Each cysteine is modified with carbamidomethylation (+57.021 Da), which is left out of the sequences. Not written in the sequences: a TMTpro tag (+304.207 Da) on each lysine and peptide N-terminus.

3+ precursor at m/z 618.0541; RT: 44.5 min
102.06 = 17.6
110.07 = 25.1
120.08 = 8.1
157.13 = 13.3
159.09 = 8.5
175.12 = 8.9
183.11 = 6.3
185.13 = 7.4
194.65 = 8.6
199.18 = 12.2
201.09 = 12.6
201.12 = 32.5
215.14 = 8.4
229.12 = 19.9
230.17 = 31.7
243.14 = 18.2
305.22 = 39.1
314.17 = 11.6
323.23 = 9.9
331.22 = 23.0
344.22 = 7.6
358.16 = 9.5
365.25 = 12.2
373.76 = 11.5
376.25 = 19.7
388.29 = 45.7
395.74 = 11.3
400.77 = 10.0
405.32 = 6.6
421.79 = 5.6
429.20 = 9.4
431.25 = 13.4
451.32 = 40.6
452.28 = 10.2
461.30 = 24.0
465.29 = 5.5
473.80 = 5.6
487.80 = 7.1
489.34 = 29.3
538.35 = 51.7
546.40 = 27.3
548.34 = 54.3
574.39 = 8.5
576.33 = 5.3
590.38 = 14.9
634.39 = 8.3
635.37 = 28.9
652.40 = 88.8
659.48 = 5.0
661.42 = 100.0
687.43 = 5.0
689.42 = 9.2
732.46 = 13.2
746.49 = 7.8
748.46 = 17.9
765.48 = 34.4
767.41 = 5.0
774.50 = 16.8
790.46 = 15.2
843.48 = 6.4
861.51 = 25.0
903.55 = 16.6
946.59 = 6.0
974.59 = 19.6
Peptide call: SRLELQKDVR (confidence 70%); or none of these (confidence 30%)
Precursor neutral mass: 1851.140 Da
Peak identities:
| m/z | ion |
|---|---|
| 661.42 | b3 |
| 548.34 | b2 |
| 331.22 | b3^2 |
| 102.06 | Imm-E |
| 903.55 | b5 |
| 790.46 | b4 |
| 732.46 | b7^2 |
| 395.74 | b4^2 |
| 452.28 | b5^2 |
| 175.12 | y1 |

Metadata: The biological material was derived from Mus musculus. Experimental condition: material: medial prefrontal cortex. The protease here was trypsin. The data come from Orbitrap Fusion Lumos.